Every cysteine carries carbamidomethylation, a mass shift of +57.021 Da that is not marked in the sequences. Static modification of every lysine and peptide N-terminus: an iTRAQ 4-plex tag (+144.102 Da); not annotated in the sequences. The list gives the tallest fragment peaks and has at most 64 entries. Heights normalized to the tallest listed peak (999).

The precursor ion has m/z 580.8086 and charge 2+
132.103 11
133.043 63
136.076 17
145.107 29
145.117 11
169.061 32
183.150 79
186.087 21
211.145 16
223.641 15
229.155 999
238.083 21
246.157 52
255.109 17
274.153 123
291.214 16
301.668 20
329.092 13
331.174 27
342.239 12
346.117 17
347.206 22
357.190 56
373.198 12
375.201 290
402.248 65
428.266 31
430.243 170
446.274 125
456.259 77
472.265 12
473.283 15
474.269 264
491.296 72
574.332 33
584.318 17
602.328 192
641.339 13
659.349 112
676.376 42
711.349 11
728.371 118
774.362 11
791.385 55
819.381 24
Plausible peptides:
  ETVQGCLPI (near certain, 99%)
Formula: C47[13C]3H85N12[15N]O16S
Calculated mass: 1159.6029 Da
Precursor mass error: -0.2 ppm
Explained intensity: 75%
Bonds covered: 8 of 8
Source protein: Isoform 2 of Protein crumbs homolog 3 (CRB3, Q9BUF7-2)
Residues: 115-123
Assignments:
132.103 11 y1
133.043 63 imm(C(cam))
136.076 17 ?
145.107 29 ?
145.117 11 ?
169.061 32 ?
183.150 79 ?
186.087 21 int. QG
211.145 16 y2-H2O
223.641 15 ?
229.155 999 y2
238.083 21 ?
246.157 52 a1
255.109 17 ?
274.153 123 b1
291.214 16 ?
301.668 20 ?
329.092 13 ?
331.174 27 ?
342.239 12 y3
346.117 17 int. QGC
347.206 22 a2
357.190 56 b2-H2O
373.198 12 ?
375.201 290 b2
402.248 65 ?
428.266 31 ?
430.243 170 ?
446.274 125 a3
456.259 77 b3-H2O
472.265 12 ?
473.283 15 ?
474.269 264 b3
491.296 72 ?
574.332 33 a4
584.318 17 b4-H2O
602.328 192 b4
641.339 13 b5-H2O
659.349 112 b5
676.376 42 ?
711.349 11 ?
728.371 118 ?
774.362 11 ?
791.385 55 a6
819.381 24 b6

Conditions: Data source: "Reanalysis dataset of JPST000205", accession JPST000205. Sample: Homo sapiens. Sample conditions: strain: HCT116; material: cells; health: colorectal cancer; itraq mix: metastatic clone (116, 117) vs non-metastatic parent clone (114, 115). Digest: trypsin. Analysis was carried out on LTQ Orbitrap Velos.